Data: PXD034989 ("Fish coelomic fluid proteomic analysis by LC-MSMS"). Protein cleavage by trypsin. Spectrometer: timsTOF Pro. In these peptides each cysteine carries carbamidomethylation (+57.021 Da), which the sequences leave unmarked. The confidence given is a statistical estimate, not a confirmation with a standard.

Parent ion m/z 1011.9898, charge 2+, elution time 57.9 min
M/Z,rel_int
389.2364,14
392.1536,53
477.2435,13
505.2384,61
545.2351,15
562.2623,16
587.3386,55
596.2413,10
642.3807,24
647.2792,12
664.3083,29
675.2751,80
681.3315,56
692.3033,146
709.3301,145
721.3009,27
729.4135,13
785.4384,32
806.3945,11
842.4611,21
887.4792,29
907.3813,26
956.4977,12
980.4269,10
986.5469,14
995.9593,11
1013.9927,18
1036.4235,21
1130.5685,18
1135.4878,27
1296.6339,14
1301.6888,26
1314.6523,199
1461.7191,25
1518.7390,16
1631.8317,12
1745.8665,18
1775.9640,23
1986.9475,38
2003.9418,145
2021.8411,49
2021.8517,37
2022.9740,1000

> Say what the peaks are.
587.3386 y5
785.4384 y7 +PT
842.4611 y8 +G
956.4977 y9 +N
1130.5685 y11 +SS
1314.6523 y13 +PS
1461.7191 y14 +F
1518.7390 y15 +G
1631.8317 y16 +L
1745.8665 y17 +N
392.1536 b3 +YNN
505.2384 b4 +L
562.2623 b5 +G
709.3301 b6 +F
1296.6339 y13-H2O
545.2351 b5-NH3
692.3033 b6-NH3
477.2435 a4
681.3315 a6
2022.9740 parent

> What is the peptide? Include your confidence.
{"YNNLGFPSSSNGPTPETLK": "99%"}
Further peaks fit a co-eluting peptide: VDGSSSSTWEVTGSPGVLEK/2 at m/z 1011.49, with y3 389.2364, y6 642.3807, b8 721.3009, y7 729.4135, y9 887.4792, b9 907.3813, y10 986.5469, b10 1036.4235, b11 1135.4878